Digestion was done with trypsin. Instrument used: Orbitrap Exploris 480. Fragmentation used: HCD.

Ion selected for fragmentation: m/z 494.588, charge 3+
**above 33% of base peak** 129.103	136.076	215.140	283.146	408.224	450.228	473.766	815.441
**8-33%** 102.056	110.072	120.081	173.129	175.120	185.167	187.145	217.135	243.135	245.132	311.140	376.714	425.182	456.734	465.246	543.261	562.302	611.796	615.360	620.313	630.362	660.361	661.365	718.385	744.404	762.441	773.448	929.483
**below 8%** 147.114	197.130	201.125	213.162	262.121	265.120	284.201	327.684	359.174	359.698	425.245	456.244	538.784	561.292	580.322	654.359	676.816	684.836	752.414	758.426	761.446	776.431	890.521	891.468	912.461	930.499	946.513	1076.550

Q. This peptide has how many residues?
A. The peptide has 13 residues.

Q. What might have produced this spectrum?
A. LEYFNPGGSVKDR 0.99

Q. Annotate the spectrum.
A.
immonium E 102.056
immonium F 120.081
immonium Y 136.076
y1 175.120
a2 215.140
b2 243.135
internal FN 262.121
internal YF-CO 283.146
internal YF 311.140
internal FNP 359.174
y7^2 359.698
y8^2 408.224
internal YFN 425.182
y9-H2O^2 456.244
y9-NH3^2 456.734
y9^2 465.246
y10^2 538.784
y11-NH3^2 611.796
y11^2 620.313
y6 661.365
y12^2 684.836
y7 718.385
y8 815.441
y9-NH3 912.461
y9 929.483
y10 1076.550